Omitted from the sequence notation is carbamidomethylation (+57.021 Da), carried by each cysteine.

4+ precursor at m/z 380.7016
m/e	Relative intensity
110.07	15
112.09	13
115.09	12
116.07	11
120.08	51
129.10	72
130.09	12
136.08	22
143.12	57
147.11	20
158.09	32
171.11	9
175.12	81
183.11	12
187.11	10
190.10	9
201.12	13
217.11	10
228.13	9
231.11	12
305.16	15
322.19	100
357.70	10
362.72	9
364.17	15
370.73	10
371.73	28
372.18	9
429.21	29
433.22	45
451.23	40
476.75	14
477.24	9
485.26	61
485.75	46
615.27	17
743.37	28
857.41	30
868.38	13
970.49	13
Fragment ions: y1 175.12 | y2 322.19 | y3 451.23 | b2 228.13 | b8 970.49 | y1-NH3 158.09 | y2-NH3 305.16 | y3-H2O 433.22 | y3-H2O 2+ 217.11 | b8-NH3 2+ 477.24 | immonium R-NH3 112.09 | immonium F 120.08
Suggested sequence: INKDREVDVEFR
Confidence: 90%
Chemical formula: C65H106N20O22 | Calculated mass: 1518.7791 Da | Bond coverage: 5 of 11 | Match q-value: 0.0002 | Protein's organism: Phaeodactylum tricornutum | Observed mass: 1518.777 Da

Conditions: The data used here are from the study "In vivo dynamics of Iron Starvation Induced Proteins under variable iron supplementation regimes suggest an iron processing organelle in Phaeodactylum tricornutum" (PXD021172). Biological source: Phaeodactylum tricornutum. Recorded for this sample: material: cells. Cleaved with trypsin. Note that the instrument was Q Exactive Plus.